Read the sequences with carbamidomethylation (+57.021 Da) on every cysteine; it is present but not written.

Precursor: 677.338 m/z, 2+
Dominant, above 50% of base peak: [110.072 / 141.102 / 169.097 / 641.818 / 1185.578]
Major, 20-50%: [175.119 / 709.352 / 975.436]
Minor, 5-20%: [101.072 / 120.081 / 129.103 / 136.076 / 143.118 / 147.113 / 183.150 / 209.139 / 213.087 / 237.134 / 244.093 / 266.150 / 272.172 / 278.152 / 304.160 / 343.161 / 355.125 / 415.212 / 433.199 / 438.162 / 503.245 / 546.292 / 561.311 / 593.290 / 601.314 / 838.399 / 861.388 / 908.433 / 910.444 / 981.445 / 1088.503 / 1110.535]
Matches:
1) APPINMESVHMK (confidence 0.99)
Protein match: Coatomer subunit delta (ARCN1, P48444) | Position in protein: 266-277 | Precursor neutral mass: 1352.661 Da
Peak annotations:
ion	m/z
y1	147.11
y2	278.15
y3	415.21
y5	601.31
y7	861.39
y8	975.44
y10	1185.58
y10^2	593.29
y11^2	641.82
b2	169.10
b3	266.15
y1-H2O	129.10
a2	141.10
int VH-CO	209.14
int VH	237.13
immonium H	110.07

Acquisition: Sampled organism(s): Homo sapiens. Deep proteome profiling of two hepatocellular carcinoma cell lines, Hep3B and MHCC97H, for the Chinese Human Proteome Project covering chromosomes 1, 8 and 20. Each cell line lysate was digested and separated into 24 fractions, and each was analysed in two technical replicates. The fragments were produced by HCD.